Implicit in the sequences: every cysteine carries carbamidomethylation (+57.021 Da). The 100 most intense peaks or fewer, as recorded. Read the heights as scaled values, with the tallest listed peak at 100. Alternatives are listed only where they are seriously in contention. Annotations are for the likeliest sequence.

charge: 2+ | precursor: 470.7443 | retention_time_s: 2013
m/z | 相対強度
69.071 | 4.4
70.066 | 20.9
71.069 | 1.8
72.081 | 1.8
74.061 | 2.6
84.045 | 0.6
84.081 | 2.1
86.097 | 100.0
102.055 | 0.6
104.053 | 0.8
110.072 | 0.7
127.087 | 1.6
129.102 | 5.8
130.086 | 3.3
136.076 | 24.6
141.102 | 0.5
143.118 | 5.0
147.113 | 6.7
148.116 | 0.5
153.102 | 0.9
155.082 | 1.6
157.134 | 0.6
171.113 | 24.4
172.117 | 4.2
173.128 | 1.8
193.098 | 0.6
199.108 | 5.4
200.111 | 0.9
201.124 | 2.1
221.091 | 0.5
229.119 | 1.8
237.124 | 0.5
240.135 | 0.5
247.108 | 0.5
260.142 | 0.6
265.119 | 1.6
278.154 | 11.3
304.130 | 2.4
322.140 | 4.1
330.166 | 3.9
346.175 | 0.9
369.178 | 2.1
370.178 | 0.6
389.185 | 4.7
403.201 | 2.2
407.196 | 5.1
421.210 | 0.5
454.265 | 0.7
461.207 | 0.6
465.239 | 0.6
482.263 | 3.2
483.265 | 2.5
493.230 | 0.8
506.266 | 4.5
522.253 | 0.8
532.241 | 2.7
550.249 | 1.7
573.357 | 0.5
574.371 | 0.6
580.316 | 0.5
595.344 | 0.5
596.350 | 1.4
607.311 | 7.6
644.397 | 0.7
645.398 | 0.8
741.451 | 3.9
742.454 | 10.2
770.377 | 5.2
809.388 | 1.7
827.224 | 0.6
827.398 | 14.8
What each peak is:
* 147.113 = y_1+ +K
* 278.154 = y_2+ +M
* 407.196 = y_3+ +E
* 506.266 = y_4+ +V
* 607.311 = y_5+ +T
* 770.377 = y_6+ +Y
* 827.398 = y_7+ +G
* 171.113 = b_2+ +IG
* 129.102 = y_1-H2O+
* 130.086 = y_1-NH3+
* 260.142 = y_2-H2O+
* 389.185 = y_3-H2O+
* 809.388 = y_7-H2O+
* 153.102 = b_2-H2O+
* 143.118 = a_2+
* 173.128 = TV-CO internal
* 193.098 = GY-CO internal
* 201.124 = TV internal
* 221.091 = GY internal
* 229.119 = VE internal
* 237.124 = YT-CO internal
* 247.108 = YT-H2O internal
* 265.119 = YT internal
* 304.130 = GYT-H2O internal
* 322.140 = GYT internal
* 330.166 = TVE internal
* 421.210 = GYTV internal
* 461.207 = TVEM internal
* 493.230 = YTVE internal
* 72.081 = immonium V
* 74.061 = immonium T
* 84.045 = immonium E-H2O
* 84.081 = immonium K-NH3
* 86.097 = immonium L/I
* 102.055 = immonium E
* 104.053 = immonium M
* 136.076 = immonium Y
* 148.116 = y_1+ 13C
* 172.117 = b_2+ 13C
Top hit: IGYTVEMK
Reliability: 0.99
Modifications: none | Chemical formula: C42H69N9O13S | Precursor mass error: +0.5 ppm | Cleavages seen: 7 of 7 | Measured neutral mass: 939.474 Da | Order not shown by the fragments: none

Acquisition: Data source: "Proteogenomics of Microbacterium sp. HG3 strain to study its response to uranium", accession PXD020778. Sample organism: Microbacterium sp. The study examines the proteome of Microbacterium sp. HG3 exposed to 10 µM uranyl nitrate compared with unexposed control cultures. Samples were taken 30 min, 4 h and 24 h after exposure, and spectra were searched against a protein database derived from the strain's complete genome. The protease here was trypsin. MS used: Q Exactive HF.